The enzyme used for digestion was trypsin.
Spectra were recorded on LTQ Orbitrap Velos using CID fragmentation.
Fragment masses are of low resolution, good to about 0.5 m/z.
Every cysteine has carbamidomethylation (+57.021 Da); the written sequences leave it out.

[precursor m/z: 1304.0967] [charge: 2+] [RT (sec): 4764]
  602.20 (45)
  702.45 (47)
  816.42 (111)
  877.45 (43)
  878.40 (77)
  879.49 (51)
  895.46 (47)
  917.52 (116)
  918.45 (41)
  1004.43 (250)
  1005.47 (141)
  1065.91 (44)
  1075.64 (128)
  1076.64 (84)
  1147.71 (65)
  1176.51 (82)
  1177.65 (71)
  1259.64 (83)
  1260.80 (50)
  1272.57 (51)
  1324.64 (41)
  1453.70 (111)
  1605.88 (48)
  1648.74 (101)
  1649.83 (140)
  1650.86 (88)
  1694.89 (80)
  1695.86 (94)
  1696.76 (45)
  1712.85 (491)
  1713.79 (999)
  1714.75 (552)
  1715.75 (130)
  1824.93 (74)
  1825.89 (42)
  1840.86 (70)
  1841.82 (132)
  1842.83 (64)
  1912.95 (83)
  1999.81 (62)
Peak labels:
| m/z | ion |
|---|---|
| 702.45 | y6 |
| 816.42 | y7 |
| 917.52 | y8 |
| 1004.43 | y9 |
| 1075.64 | y10 |
| 1176.51 | y11 |
| 1712.85 | y15 |
| 1840.86 | y16 |
| 895.46 | b8 |
| 1694.89 | y15-H2O |
| 1695.86 | y15-NH3 |
| 877.45 | b8-H2O |
| 878.40 | b8-NH3 |
| 879.49 | b8-NH3 isotope |
| 918.45 | y8 isotope |
| 1005.47 | y9 isotope |
| 1076.64 | y10 isotope |
| 1177.65 | y11 isotope |
| 1696.76 | y15-NH3 isotope |
Hits:
  NSLFFSAQPYEM[Oxidation]TASTNNEGNLR | 90%
PTMs: oxidation on M12
Formula: C111H167N31O40S
Calculated monoisotopic mass: 2606.1707 Da
Explained intensity: 41%
Cleavages seen: 8 of 22
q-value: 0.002
Order not shown by the fragments: N1-A7, P9-M12, N18-R23